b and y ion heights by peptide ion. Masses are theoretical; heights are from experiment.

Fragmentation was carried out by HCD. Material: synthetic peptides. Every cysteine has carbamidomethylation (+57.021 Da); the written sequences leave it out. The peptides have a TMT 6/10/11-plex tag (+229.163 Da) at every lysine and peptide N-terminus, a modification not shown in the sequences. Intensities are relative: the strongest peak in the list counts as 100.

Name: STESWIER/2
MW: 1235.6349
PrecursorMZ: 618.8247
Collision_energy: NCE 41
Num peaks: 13
175.119 100 y1
304.162 10 y2
317.202 13 b1
417.246 6 y3
418.250 11 b2
547.292 44 b3
603.325 8 y4
634.325 83 b4
690.357 28 y5
819.400 8 y6
820.404 42 b5
920.447 8 y7
933.488 9 b6

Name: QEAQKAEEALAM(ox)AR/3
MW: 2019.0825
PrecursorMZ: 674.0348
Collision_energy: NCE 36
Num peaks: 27
175.119 53 y1
246.156 18 y2
358.229 29 b1
464.229 2 y4
487.271 31 b2
522.316 31 b5 2+
557.835 24 b6 2+
558.308 16 b3
577.313 4 y5
622.356 45 b7 2+
648.350 8 y6
667.869 2 y10 2+
686.367 20 b4
686.877 71 b8 2+
722.396 100 b9 2+
731.898 2 y11 2+
767.416 8 y12 2+
777.392 6 y7
778.938 69 b10 2+
814.456 61 b11 2+
831.938 8 y13 2+
887.974 8 b12 2+
906.435 6 y8
923.493 16 b13 2+
977.472 6 y9
1243.705 2 b7
1443.784 4 b9

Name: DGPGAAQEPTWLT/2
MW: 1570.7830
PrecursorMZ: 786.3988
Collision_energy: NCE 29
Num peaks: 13
233.150 7 y2
345.197 4 b1
402.219 3 b2
419.229 3 y3
499.271 2 b3
556.293 3 b4
617.329 12 y5
627.330 19 b5
698.367 20 b6
826.426 26 b7
955.468 100 b8
1153.569 34 b10
1339.648 9 b11

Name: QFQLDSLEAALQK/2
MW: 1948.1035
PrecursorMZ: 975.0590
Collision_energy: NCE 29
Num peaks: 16
358.229 40 b1
376.276 60 y1
504.334 40 y2
505.297 40 b2
617.418 20 y3
633.356 40 b3
688.456 20 y4
746.440 40 b4
759.493 40 y5
861.467 100 b5
888.535 20 y6
1088.651 80 y8
1190.625 40 b8
1203.678 20 y9
1445.784 20 b11
1591.889 20 y12

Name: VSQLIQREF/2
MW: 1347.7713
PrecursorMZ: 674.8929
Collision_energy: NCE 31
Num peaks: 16
166.086 6 y1
295.129 3 y2
329.239 47 b1
416.271 12 b2
451.230 9 y3
527.832 59 b7 2+
544.329 35 b3
579.289 15 y4
592.353 56 b8 2+
657.413 85 b4
692.373 21 y5
770.497 79 b5
805.457 18 y6
898.556 29 b6
933.515 15 y7
1020.547 100 y8

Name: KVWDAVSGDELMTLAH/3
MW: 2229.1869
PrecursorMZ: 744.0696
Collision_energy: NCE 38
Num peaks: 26
156.077 67 y1
227.114 24 y2
294.218 3 b1 2+
340.198 5 y3
343.752 3 b2 2+
436.792 3 b3 2+
441.246 4 y4
494.305 46 b4 2+
529.824 17 b5 2+
572.286 2 y5
579.358 21 b6 2+
587.428 4 b1
622.874 8 b7 2+
651.385 4 b8 2+
686.497 2 b2
708.898 46 b9 2+
773.419 100 b10 2+
829.961 45 b11 2+
872.576 1 b3
895.482 7 b12 2+
946.005 3 b13 2+
987.603 5 b4
1058.640 4 b5
1157.708 3 b6
1416.789 1 b9
1545.831 1 b10

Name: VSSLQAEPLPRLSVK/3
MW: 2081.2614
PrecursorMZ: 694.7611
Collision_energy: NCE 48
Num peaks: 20
329.239 69 b1
376.276 69 y1
416.271 47 b2
464.811 12 y6 2+
503.303 100 b3
521.353 3 y7 2+
562.376 39 y3
569.879 29 y8 2+
616.387 64 b4
675.460 28 y4
744.445 62 b5
790.490 2 y12 2+
815.482 27 b6
877.522 4 y14 2+
928.614 4 y6
944.525 20 b7
1041.578 2 b8
1138.751 12 y8
1154.662 1 b9
1338.831 3 y10

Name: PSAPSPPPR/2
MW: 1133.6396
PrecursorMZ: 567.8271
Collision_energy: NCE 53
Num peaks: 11
175.119 55 y1
272.172 17 y2
369.224 19 y3
414.255 48 b2
466.277 44 y4
485.292 100 b3
553.309 4 y5
582.345 10 b4
650.362 14 y6
669.377 58 b5
808.431 4 y8